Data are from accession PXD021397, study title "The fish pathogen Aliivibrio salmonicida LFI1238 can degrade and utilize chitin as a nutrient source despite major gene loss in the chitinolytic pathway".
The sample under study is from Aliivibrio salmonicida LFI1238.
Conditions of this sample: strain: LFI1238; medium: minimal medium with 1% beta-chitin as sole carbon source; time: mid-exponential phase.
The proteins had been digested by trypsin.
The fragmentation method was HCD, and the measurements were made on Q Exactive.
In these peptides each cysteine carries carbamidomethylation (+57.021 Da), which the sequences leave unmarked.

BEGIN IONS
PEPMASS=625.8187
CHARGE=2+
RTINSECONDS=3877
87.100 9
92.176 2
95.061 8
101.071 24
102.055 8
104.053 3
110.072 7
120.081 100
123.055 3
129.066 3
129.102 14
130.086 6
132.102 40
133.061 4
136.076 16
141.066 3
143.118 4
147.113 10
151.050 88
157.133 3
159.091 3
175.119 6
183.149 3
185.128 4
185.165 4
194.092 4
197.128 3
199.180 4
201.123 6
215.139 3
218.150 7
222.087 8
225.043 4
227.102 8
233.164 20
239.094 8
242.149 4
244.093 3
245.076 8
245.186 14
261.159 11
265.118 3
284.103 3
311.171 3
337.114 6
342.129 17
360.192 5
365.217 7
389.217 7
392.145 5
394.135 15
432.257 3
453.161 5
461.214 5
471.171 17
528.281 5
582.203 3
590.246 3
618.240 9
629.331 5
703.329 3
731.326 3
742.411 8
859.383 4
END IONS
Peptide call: FLQPEDEFLI, probability 98%
Formula: C60H87N11O18
Monoisotopic mass: 1249.6231 Da
Backbone bonds with an ion: 5 of 9
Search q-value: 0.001
Protein match: Pimeloyl-[acyl-carrier protein] methyl ester esterase (bioH, B6EPQ0)
Residues: 252-261
Organism: Aliivibrio salmonicida
Measured neutral mass: 1249.623 Da
Residues whose order the peaks leave open: F1-L2, P4-E7
Peak annotations:
  132.102 y1
  245.186 y2
  261.159 b2
  389.217 b3
  859.383 b7
  233.164 a2
  342.129 PED internal
  392.145 DEF internal
  471.171 PEDE internal
  618.240 PEDEF internal
  731.326 PEDEFL internal
  101.071 imm. Q
  102.055 imm. E
  120.081 imm. F